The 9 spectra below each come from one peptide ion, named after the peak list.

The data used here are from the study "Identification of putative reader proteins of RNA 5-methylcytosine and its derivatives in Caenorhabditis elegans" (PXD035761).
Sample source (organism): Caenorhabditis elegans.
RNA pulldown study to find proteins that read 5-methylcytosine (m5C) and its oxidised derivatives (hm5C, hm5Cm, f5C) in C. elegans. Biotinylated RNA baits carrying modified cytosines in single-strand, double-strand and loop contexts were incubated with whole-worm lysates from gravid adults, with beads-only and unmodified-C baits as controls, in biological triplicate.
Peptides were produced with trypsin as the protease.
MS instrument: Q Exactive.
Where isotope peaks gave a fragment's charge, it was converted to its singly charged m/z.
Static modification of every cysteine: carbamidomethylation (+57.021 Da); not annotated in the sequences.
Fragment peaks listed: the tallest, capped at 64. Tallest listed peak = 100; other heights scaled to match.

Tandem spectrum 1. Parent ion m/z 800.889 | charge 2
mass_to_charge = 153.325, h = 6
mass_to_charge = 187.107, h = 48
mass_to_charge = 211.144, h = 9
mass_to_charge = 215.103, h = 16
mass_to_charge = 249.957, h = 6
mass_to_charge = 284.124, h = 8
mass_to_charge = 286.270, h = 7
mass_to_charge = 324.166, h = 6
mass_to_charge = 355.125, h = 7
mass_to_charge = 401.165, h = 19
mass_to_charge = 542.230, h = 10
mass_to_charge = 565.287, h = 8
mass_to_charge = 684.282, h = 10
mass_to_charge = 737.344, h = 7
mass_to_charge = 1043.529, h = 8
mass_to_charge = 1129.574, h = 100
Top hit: DVEGAPDAVDADVTVK
Match confidence: highly likely
Elemental formula: C67H109N17O28; Bonds covered: 4 of 15; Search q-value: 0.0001; Organism: Caenorhabditis elegans; Order not shown by the fragments: D1-V2, E3-G4, P6-D7, A8-K16
Peak labels: y(11) at 1129.574, y(11)++ at 565.287, b(2) at 215.103, b(4) at 401.165, b(7) at 684.282, a(2) at 187.107, int. APD at 284.124

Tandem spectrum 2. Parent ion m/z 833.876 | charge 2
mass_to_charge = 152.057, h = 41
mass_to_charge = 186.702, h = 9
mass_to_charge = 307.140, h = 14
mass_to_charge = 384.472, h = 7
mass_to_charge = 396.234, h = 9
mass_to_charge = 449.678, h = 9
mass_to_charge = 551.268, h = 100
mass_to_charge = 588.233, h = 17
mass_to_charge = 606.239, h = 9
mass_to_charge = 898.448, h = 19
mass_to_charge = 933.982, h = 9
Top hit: [-17.0265]-QETYTYFSLPFCK
Match confidence: highly likely
Elemental formula: C79H107N15O23S; Bonds covered: 4 of 12; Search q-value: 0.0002; Organism: Caenorhabditis elegans; Order not shown by the fragments: Q1-T5, F7-L9, P10-F11, C12-K13
Peak labels: y(2) at 307.140, y(4) at 551.268, y(7) at 898.448, b(5) at 606.239, b(5)-H2O at 588.233

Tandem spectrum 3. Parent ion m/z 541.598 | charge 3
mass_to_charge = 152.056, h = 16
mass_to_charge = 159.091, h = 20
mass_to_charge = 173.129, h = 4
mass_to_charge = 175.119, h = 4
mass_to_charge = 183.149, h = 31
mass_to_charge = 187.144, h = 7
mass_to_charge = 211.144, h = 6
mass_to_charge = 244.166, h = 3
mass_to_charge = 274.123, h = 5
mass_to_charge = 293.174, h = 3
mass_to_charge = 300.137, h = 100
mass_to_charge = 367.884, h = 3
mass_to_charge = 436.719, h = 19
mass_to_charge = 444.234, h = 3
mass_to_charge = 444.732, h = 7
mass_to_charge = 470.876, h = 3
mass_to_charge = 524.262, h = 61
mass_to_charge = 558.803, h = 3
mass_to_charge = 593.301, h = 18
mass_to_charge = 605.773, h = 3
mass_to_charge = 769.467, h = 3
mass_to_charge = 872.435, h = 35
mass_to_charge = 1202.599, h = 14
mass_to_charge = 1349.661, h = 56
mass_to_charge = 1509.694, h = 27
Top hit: ICFSVEPVAECRR
Match confidence: highly likely
Elemental formula: C68H111N21O21S2; Bonds covered: 5 of 12; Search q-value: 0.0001; Order not shown by the fragments: S4-E6, P7-R12
Peak labels: y(1) at 175.119, y(7)++ at 444.234, y(10) at 1202.599, y(11) at 1349.661, y(12) at 1509.694, b(2) at 274.123

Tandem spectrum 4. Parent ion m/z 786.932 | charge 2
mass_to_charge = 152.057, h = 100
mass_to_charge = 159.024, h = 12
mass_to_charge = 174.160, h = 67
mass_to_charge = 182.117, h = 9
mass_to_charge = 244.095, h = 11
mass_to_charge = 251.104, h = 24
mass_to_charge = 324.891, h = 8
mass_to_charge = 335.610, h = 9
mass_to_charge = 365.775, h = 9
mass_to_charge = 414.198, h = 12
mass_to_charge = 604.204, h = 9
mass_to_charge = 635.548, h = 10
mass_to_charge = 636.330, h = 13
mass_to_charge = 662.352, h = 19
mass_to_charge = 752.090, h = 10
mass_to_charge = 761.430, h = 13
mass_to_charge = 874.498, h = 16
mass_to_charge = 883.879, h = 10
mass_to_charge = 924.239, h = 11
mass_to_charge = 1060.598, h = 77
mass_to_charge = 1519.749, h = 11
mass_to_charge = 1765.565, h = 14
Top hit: LGNEVSVLVTGANATK
Match confidence: highly likely
Elemental formula: C67H117N19O24; Bonds covered: 4 of 15; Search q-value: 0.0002; Organism: Caenorhabditis elegans; Order not shown by the fragments: L1-E4, S6-V7, L8-V9, T10-K16
Peak labels: y(7) at 662.352, y(9) at 874.498, y(11) at 1060.598, b(4) at 414.198

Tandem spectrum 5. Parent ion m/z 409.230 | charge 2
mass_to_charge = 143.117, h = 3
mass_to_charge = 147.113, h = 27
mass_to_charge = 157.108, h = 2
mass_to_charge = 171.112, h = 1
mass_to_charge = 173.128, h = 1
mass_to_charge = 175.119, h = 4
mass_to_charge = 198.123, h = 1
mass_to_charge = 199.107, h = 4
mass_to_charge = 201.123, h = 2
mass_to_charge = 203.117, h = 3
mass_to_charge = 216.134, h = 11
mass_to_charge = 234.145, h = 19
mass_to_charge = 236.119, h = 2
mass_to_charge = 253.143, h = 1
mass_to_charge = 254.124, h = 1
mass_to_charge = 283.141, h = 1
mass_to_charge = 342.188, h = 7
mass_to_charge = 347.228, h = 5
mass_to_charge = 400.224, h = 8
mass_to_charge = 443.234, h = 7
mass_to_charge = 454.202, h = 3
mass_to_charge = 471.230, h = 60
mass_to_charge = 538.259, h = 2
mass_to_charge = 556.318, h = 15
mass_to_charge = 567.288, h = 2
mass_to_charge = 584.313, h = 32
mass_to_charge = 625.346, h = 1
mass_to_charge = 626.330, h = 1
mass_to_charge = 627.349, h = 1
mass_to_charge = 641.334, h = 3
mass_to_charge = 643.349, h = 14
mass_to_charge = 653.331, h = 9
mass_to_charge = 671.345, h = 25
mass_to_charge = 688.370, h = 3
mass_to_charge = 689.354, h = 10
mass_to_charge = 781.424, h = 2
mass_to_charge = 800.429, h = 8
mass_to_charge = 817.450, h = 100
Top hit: RNAELSK
Match confidence: almost certain
Elemental formula: C33H60N12O12; Bonds covered: 4 of 6; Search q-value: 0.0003; Organism: Caenorhabditis elegans; Order not shown by the fragments: R1-A3
Peak labels: y(1) at 147.113, y(2) at 234.145, y(3) at 347.228, b(3) at 342.188, b(4) at 471.230, b(4)++ at 236.119, b(5) at 584.313, b(6) at 671.345, y(2)-H2O at 216.134, b(2)-H2O at 253.143, b(2)-NH3 at 254.124, b(4)-NH3 at 454.202, b(5)-NH3 at 567.288, b(6)-H2O at 653.331, a(4) at 443.234, a(5) at 556.318, a(6) at 643.349, prec-H2O++ at 400.224, prec at 817.450, int. LS-CO at 173.128, int. LS at 201.123

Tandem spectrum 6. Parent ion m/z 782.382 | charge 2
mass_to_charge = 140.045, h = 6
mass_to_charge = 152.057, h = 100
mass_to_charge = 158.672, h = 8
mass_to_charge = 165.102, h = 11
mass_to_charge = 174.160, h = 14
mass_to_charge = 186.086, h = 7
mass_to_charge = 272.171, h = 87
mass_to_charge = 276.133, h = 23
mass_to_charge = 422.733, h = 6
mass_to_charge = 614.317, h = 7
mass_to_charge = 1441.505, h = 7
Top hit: FQANFNDIINDPR
Match confidence: highly likely
Elemental formula: C69H102N20O22; Bonds covered: 3 of 12; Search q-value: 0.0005; Organism: Caenorhabditis elegans; Order not shown by the fragments: F1-Q2, A3-I8, I9-D11, P12-R13
Peak labels: y(2) at 272.171, y(5) at 614.317, b(2) at 276.133, int. AN at 186.086

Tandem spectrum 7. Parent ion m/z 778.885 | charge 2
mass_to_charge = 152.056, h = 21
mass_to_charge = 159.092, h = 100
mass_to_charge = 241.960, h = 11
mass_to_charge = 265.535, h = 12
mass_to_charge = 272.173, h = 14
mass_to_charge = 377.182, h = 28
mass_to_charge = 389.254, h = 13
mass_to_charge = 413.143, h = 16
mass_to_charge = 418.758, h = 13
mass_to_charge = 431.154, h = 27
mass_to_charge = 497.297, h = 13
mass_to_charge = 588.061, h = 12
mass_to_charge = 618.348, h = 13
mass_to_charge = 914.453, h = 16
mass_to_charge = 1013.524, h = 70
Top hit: EDWLVNYVEYVK
Match confidence: highly likely
Elemental formula: C74H105N15O22; Bonds covered: 3 of 11; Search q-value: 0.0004; Organism: Caenorhabditis elegans; Order not shown by the fragments: E1-W3, N6-K12
Peak labels: y(7) at 914.453, y(8) at 1013.524, b(3) at 431.154, b(3)-H2O at 413.143, int. VNY at 377.182, immonium W at 159.092

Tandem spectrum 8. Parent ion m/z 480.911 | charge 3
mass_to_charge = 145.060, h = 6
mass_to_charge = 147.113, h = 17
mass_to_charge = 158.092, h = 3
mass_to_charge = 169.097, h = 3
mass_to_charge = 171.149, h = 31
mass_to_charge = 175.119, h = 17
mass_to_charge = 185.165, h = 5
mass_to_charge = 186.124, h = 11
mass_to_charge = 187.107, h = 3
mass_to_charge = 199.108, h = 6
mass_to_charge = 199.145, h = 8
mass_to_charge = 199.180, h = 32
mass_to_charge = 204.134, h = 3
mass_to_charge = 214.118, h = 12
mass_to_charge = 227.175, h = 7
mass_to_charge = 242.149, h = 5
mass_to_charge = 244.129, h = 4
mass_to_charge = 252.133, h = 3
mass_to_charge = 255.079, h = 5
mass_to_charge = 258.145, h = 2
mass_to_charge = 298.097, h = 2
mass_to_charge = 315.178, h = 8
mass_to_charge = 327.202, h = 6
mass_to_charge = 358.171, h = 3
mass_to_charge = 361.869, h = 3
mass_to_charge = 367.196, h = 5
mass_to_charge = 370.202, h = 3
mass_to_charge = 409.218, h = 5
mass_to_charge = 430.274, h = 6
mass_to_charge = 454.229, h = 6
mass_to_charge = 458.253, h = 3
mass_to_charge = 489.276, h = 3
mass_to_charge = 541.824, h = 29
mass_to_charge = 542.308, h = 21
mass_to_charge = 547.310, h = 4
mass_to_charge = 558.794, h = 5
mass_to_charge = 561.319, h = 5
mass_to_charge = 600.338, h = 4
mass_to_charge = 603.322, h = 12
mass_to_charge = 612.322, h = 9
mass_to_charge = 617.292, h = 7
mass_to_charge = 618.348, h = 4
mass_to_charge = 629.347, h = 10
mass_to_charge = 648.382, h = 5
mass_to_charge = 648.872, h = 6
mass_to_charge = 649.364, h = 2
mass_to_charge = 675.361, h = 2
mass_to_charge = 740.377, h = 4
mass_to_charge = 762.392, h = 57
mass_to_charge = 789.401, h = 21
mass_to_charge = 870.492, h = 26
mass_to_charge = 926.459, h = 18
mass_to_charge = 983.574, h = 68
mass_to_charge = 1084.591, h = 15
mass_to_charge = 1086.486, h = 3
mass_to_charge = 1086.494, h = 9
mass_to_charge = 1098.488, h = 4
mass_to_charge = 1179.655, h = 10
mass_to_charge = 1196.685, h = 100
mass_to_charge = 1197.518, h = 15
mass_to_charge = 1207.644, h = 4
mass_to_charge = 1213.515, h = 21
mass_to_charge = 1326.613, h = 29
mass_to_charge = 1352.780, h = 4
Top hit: LLQCHWNQSVR
Match confidence: almost certain
Elemental formula: C62H97N21O17S; Bonds covered: 7 of 10; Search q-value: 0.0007; Organism: Caenorhabditis elegans; Order not shown by the fragments: Q8-V10
Peak labels: y(1) at 175.119, y(4) at 489.276, y(5) at 603.322, y(6) at 789.401, y(7) at 926.459, y(8) at 1086.486, b(2) at 227.175, y(1)-NH3 at 158.092, y(9)-NH3 at 1197.518, a(2) at 199.180

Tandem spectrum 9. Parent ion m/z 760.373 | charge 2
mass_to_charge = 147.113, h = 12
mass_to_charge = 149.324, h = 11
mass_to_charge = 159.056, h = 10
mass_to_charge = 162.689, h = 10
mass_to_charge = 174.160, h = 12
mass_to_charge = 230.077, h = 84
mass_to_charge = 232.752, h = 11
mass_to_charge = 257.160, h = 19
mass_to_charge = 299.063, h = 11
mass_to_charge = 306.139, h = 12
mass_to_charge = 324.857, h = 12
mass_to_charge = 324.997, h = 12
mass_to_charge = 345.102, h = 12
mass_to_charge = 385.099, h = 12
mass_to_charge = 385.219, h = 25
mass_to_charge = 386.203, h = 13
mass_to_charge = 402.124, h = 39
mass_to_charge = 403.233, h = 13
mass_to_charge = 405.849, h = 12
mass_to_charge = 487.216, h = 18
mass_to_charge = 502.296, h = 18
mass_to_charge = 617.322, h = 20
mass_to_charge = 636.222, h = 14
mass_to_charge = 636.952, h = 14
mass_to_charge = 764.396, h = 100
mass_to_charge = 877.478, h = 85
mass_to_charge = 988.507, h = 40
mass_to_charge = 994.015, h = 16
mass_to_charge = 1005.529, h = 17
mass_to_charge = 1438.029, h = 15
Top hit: NDDGLQLFDVQQK
Match confidence: almost certain
Elemental formula: C65H102N18O24; Bonds covered: 10 of 12; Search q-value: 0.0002; Organism: Caenorhabditis elegans; Order not shown by the fragments: N1-D2
Peak labels: y(1) at 147.113, y(3) at 403.233, y(4) at 502.296, y(5) at 617.322, y(6) at 764.396, y(7) at 877.478, y(8) at 1005.529, b(2) at 230.077, b(3) at 345.102, b(4) at 402.124, y(2)-H2O at 257.160, y(3)-H2O at 385.219, y(3)-NH3 at 386.203, y(8)-NH3 at 988.507, b(4)-NH3 at 385.099